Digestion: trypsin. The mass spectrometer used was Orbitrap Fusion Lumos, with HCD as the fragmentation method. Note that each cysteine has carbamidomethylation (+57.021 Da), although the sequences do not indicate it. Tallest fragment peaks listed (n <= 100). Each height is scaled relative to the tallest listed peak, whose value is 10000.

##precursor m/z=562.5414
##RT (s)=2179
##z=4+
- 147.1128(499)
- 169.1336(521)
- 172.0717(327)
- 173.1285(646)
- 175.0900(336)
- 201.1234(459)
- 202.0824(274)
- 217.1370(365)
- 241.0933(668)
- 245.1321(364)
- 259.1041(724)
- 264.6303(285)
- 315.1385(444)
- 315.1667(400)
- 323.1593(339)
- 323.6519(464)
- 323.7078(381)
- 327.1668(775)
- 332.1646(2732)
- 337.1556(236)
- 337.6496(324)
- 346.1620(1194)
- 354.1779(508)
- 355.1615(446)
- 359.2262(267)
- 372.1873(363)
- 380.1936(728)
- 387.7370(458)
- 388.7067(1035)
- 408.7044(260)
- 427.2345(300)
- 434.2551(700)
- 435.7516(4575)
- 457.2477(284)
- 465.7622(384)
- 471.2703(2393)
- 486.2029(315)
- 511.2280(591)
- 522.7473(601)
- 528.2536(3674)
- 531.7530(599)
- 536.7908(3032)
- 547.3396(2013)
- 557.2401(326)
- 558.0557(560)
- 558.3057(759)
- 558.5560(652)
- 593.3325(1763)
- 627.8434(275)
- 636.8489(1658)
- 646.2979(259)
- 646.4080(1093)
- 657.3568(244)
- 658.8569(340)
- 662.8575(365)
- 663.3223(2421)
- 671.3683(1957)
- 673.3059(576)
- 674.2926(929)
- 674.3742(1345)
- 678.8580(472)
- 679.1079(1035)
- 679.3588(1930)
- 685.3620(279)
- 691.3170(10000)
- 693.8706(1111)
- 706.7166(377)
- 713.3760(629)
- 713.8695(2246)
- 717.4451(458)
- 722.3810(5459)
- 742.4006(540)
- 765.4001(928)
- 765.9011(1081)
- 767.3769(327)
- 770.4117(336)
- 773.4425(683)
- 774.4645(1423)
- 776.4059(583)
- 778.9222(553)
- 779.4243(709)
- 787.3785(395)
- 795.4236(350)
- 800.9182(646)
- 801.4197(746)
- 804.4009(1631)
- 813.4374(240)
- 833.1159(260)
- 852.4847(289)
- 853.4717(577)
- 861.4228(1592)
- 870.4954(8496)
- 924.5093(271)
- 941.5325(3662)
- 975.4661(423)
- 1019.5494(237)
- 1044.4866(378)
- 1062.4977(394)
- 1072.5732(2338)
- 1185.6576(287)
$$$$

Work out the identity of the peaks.
147.11 [y1], 172.07 [int GN], 173.13 [int SL-CO], 201.12 [int SL], 202.08 [int NS], 217.14 [int LM-CO], 241.09 [int GNS-H2O], 245.13 [int LM], 259.10 [int GNS], 264.63 [b4(2+)], 315.17 [int NSL], 332.16 [int SLM], 337.16 [b5-H2O(2+)], 337.65 [b5-NH3(2+)], 346.16 [b5(2+)], 372.19 [int LGNS], 427.23 [y7-NH3(2+)], 435.75 [y7(2+)], 471.27 [y8(2+)], 511.23 [b4-NH3], 522.75 [b9-H2O(2+)], 528.25 [b4], 531.75 [b9(2+)], 536.79 [y9(2+)], 593.33 [y10(2+)], 627.84 [y11-H2O(2+)], 636.85 [y11(2+)], 663.32 [a5], 673.31 [b5-H2O], 674.29 [b5-NH3], 674.37 [y5], 685.36 [y12-NH3(2+)], 691.32 [b5], 693.87 [y12(2+)], 713.38 [y13-H2O(2+)], 713.87 [y13-NH3(2+)], 722.38 [y13(2+)], 770.41 [y14-NH3(2+)], 773.44 [y6], 776.41 [a6], 778.92 [y14(2+)], 779.42 [y14(2+) isotope], 804.40 [b6], 853.47 [y7-NH3], 861.42 [b7], 870.50 [y7], 924.51 [y8-NH3], 941.53 [y8], 975.47 [b8], 1044.49 [b9-H2O], 1062.50 [b9], 1072.57 [y9], 1185.66 [y10]

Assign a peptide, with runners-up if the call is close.
QRENYLGNSLMAPVGRWQK
Conf.: very strong, 99%

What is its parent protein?
Multiple myeloma tumor-associated protein 2 (MMTAG2, Q9BU76, Homo sapiens), residues 26 to 44 (shared; other genes: 1).

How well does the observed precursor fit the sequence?
Error -0.6 ppm vs. calculated m/z 562.5417.

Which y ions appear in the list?
y1, y5, y6, y7, y8, y9, y10, y11, y12, y13 and y14.